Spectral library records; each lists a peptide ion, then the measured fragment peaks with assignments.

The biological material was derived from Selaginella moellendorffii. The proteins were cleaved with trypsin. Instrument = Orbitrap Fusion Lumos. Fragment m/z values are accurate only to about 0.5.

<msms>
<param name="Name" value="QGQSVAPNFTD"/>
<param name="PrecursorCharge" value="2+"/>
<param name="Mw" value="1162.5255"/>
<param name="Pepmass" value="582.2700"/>
<peak_mz>288.29 361.38 387.43 401.23 403.12 456.05 458.09 460.59 465.19 469.11 472.19 481.11 482.80 483.72 484.79 487.06 489.62 490.47 493.19 496.01 500.38 501.29 515.72 516.38 518.51 520.64 522.92 524.09 525.15 525.99 527.18 531.41 534.23 541.11 550.45 552.23 553.56 554.44 555.74 556.49 560.79 561.82 562.65 564.16 565.01 567.04 567.75 568.73 569.75 570.79 571.49 572.66 573.59 576.37 593.41 594.37 602.41 614.52 645.50 646.51 656.12 657.39 662.88 664.42 665.49 674.63 680.29 690.63 699.47 710.06 712.13 716.15 736.59 741.66 742.76 743.80 744.77 755.84 756.53 758.02 759.75 777.61 778.61 782.56 792.33 813.61 829.89 830.68 849.66 850.65 864.68 865.65 875.58 918.70 929.61 977.82 978.73 979.77 1064.85 1065.83</peak_mz>
<I>718 313 425 314 492 449 457 486 938 399 759 531 893 401 310 399 1853 1061 783 406 3057 684 937 1284 369 465 388 3379 854 372 462 693 462 735 408 709 739 621 848 482 531 1143 337 3721 1646 2869 2120 714 2646 10000 3977 3552 6025 1166 3450 1069 329 875 679 442 402 539 309 5010 2174 474 358 1317 455 385 374 419 332 387 477 1083 433 403 354 530 1005 2101 731 522 351 416 316 643 826 500 3459 1342 429 474 1406 1411 1821 596 444 440</I>
<label>"" "" "" "b4" "" "" "" "" "" "" "" "" "" "" "" "" "" "" "" "" "b5" "b5 iso1" "" "" "" "" "" "" "" "" "" "" "" "" "" "" "" "" "" "" "" "" "" "" "" "" "" "" "" "" "b6" "" "precursor-H2O++" "y5-NH3" "y5" "y5 iso1" "" "" "" "" "" "" "" "y6" "y6 iso1" "" "" "" "" "" "" "" "" "" "" "" "" "" "" "" "" "" "" "b8" "" "" "" "" "" "" "" "" "" "" "b9" "" "y9" "y9 iso1" "" ""</label>
</msms>
Reliability: 0.99

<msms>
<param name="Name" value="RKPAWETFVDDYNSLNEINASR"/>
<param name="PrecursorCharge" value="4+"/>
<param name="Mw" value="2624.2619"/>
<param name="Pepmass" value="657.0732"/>
<peak_mz>402.36 447.32 448.36 458.98 493.64 506.44 541.95 543.15 545.38 551.04 555.83 559.07 559.85 560.49 561.39 564.89 565.60 571.07 575.06 587.67 588.73 591.41 593.57 596.59 599.64 602.75 604.08 608.53 616.54 619.40 630.67 635.49 639.20 640.36 641.23 642.21 644.47 645.31 646.30 647.42 648.57 649.38 650.54 673.79 674.58 684.34 689.74 690.57 701.63 708.86 712.55 715.72 721.78 727.12 727.86 728.76 746.26 747.16 754.26 755.30 756.18 763.86 765.07 766.00 782.79 786.53 788.69 789.36 790.04 799.93 803.61 804.62 805.65 809.67 812.33 813.23 817.90 818.71 834.89 835.67 846.79 847.70 855.83 856.64 859.78 861.77 862.79 869.81 899.71 900.64 903.36 904.32 912.36 913.34 915.76 916.64 969.33 1033.96 1034.71 1037.78</peak_mz>
<I>623 2886 912 629 638 688 684 801 590 772 846 583 614 2734 1052 4224 1725 4780 654 605 694 603 1696 842 786 7632 627 1030 736 775 1171 880 1584 1238 1075 986 3691 2252 1710 2284 10000 1148 603 2385 811 848 9917 1270 1193 1503 1323 826 720 752 1017 584 1873 861 646 2242 1272 1500 1270 589 658 1533 964 3071 881 1010 5815 3218 783 744 4014 1345 1111 704 995 696 6504 2142 6162 1902 679 1237 1223 675 4795 1249 798 602 3940 1449 633 611 970 3162 1376 814</I>
<label>"" "y4" "y4 iso1" "" "" "" "" "" "" "" "" "" "" "y5" "y5 iso1" "" "" "b14+++" "" "" "" "" "" "" "" "" "" "" "" "" "" "" "" "" "" "" "" "" "" "" "" "" "" "b11++" "" "" "y6 or b17+++" "" "" "" "" "" "" "" "" "" "" "" "" "b12++" "" "" "" "" "" "y7-NH3" "" "" "" "" "y7" "y7 iso1" "" "" "b13++" "" "" "" "" "" "" "" "b14++" "" "" "" "" "" "" "" "" "" "b15++" "" "" "" "b16++" "b17++" "" ""</label>
</msms>
Reliability: 0.99

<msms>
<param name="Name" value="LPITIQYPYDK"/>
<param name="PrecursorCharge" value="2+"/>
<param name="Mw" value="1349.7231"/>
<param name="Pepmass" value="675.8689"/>
<peak_mz>284.21 407.40 425.48 476.47 483.82 504.45 514.43 520.54 522.47 523.48 533.61 538.31 539.27 570.34 571.23 573.52 589.70 590.66 610.35 613.97 615.70 617.57 618.63 619.63 620.66 626.25 632.33 634.52 635.67 638.64 641.48 646.57 648.62 649.56 651.65 654.99 656.15 657.31 658.25 659.08 660.22 661.08 663.30 664.45 665.27 666.34 667.14 685.49 686.47 716.67 717.67 738.72 741.21 743.47 744.54 746.75 791.65 793.79 795.57 796.52 797.79 812.80 813.61 814.57 817.73 824.92 825.75 826.65 829.69 836.66 846.67 847.84 852.68 853.63 854.74 855.70 876.85 898.34 899.21 919.02 919.85 920.76 926.65 927.79 951.76 953.75 954.67 962.77 966.75 967.76 1027.73 1028.73 1066.91 1088.88 1089.83 1090.83 1138.79 1140.82 1141.87 1205.01</peak_mz>
<I>741 707 745 830 533 590 595 750 2754 762 894 1205 536 578 952 592 644 1161 627 1329 507 886 834 10000 578 676 756 518 548 534 551 541 700 986 1329 769 1219 1350 1948 1009 807 607 1517 2534 884 4365 6206 1891 611 1194 529 840 1841 870 627 533 754 790 901 1254 593 585 3486 1077 565 517 2209 842 1450 600 568 516 577 1429 1520 720 851 824 646 1389 3066 739 4248 1379 798 2316 1469 646 1235 763 6240 2683 594 663 568 508 710 2908 1423 938</I>
<label>"" "" "" "" "" "y4-H2O" "y8++" "b5-H2O" "y4" "y4 iso1" "" "" "" "" "y9++" "" "" "" "" "" "" "" "" "y10++" "" "" "" "" "" "a6" "" "" "b6-H2O" "b6-NH3" "" "" "" "" "" "" "" "" "" "" "" "" "precursor-H2O++" "y5" "y5 iso1" "" "" "" "" "" "" "" "" "" "y6-H2O" "y6-NH3" "" "" "y6" "y6 iso1" "" "" "" "" "b7" "" "" "" "" "" "" "" "" "" "" "" "" "" "y7" "y7 iso1" "" "" "" "" "" "" "y8" "y8 iso1" "" "" "b9" "" "" "y9" "y9 iso1" ""</label>
</msms>
Reliability: 0.99